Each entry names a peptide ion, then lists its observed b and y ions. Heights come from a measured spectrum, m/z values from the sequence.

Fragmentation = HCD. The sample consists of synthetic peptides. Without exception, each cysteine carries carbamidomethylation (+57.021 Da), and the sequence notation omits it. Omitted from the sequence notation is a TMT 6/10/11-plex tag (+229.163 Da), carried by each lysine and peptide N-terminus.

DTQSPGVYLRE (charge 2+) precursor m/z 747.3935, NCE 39
345.197|100% [b1]
661.335|58% [b4]
574.303|48% [b3]
815.410|48% [b6]
446.245|34% [b2]
1149.590|31% [y10]
914.478|27% [b7]
833.452|24% [y7]
304.162|16% [y2]
575.299|13% [y10^2]
920.484|11% [y8]
580.309|10% [y4]
673.867|9% [b10^2]
1077.541|9% [b8]
736.399|4% [y6]
1048.542|4% [y9]
1190.625|4% [b9]
679.377|3% [y5]
148.060|2% [y1]
758.388|2% [b5]

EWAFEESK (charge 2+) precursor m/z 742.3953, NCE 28
359.213|100% [b1]
1125.578|84% [y7]
616.329|74% [b3]
868.461|74% [y5]
463.308|70% [y2]
939.498|56% [y6]
592.350|50% [y3]
721.393|46% [y4]
545.292|44% [b2]
1021.483|44% [b6]
763.398|41% [b4]
892.440|40% [b5]
376.276|34% [y1]

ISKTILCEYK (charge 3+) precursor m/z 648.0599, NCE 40
376.276|100% [y1]
444.800|81% [b4^2]
828.412|66% [y4]
501.342|61% [b5^2]
941.496|55% [y5]
539.339|54% [y2]
668.382|44% [y3]
343.254|43% [b1]
800.463|35% [y9^2]
702.420|32% [b8^2]
557.884|24% [b6^2]
1054.580|20% [y6]
888.592|18% [b4]
394.276|17% [b3^2]
1155.628|17% [y7]
637.899|14% [b7^2]
430.286|13% [b2]
1001.676|10% [b5]
787.544|9% [b3]
756.947|8% [y8^2]

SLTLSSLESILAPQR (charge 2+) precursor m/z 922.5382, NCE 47
317.202|100% [b1]
531.334|60% [b3]
175.119|56% [y1]
430.286|51% [b2]
400.230|37% [y3]
644.418|27% [b4]
818.482|25% [b6]
731.450|23% [b5]
471.267|22% [y4]
784.468|18% [y7]
1060.609|11% [b8]
584.352|10% [y5]
931.566|9% [b7]
1147.641|8% [b9]
697.436|6% [y6]
1200.658|6% [y11]
303.178|4% [y2]
1113.626|4% [y10]
1026.594|3% [y9]
1313.742|3% [y12]
1414.790|2% [y13]

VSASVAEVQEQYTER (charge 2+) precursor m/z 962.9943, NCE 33
1596.750|100% [y14]
329.239|97% [b1]
873.488|95% [b7]
175.119|67% [y1]
1252.580|66% [y10]
574.340|65% [b4]
673.408|59% [b5]
972.556|52% [b8]
744.445|49% [b6]
416.271|48% [b2]
487.308|43% [b3]
696.331|43% [y5]
1052.501|42% [y8]
1438.681|33% [y12]
1509.718|31% [y13]
953.432|29% [y7]
1351.649|27% [y11]
1229.657|26% [b10]
1181.543|23% [y9]
1100.615|22% [b9]
825.374|16% [y6]
568.273|9% [y4]
1357.716|7% [b11]
405.209|6% [y3]